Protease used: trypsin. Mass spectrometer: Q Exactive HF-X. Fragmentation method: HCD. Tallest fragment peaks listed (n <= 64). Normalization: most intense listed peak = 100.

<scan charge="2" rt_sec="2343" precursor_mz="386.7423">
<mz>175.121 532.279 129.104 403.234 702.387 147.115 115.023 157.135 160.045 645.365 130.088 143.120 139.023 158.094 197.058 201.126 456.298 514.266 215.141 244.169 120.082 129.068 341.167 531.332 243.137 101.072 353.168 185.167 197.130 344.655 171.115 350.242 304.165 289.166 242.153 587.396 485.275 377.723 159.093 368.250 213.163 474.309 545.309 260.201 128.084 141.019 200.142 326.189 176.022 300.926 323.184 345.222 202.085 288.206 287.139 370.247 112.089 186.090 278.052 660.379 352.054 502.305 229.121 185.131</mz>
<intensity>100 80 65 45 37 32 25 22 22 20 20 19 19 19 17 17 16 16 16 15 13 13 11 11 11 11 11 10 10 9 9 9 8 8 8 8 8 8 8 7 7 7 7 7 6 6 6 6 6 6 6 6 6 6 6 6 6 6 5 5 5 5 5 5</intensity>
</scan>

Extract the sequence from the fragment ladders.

Precursor: m/z 386.7423; charge: 2+; neutral mass: 771.470 Da.

y-ion series, C-terminus onward, starting at 19.018 (water plus a proton):
y1 175.121: +156.103 = R
y2 304.165: +129.044 = E
y3 403.234: +99.069 = V
y4 502.305: +99.071 = V
What is left from the last y ion to MH+: 270.17 = an unread stretch

b-ion series, N-terminus onward, starting at 1.007 (a proton):
b2 200.142: +199.135 = possibly A + K (order not shown)
b4 370.247: +170.105 = possibly A + V, or G + L/I (order not shown)
Delta mass, final b ion to full peptide (MH+ minus water): 384.22 = an unread stretch

Given the precursor mass, the b ion at 200.142 and the y ion at 502.305 break bonds that are 71.04 apart: A

That gives <gap 199.135>AVVER; these steps do not settle the rest.

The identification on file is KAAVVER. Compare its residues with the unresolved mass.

The gap of 199.135 is KA, calculated 199.132.
The whole peptide comes to 771.460 Da, against 771.470 measured.

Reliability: 98%
Identified fragments: imm(R-NH3) 112.089 | y1-NH3+ 158.094 | y1+ 175.121 | b2+ 200.142 | int AAV 242.153 | y2-NH3+ 287.139 | y2+ 304.165 | b4+ 370.247 | y3+ 403.234 | y4-NH3+ 485.275 | y4+ 502.305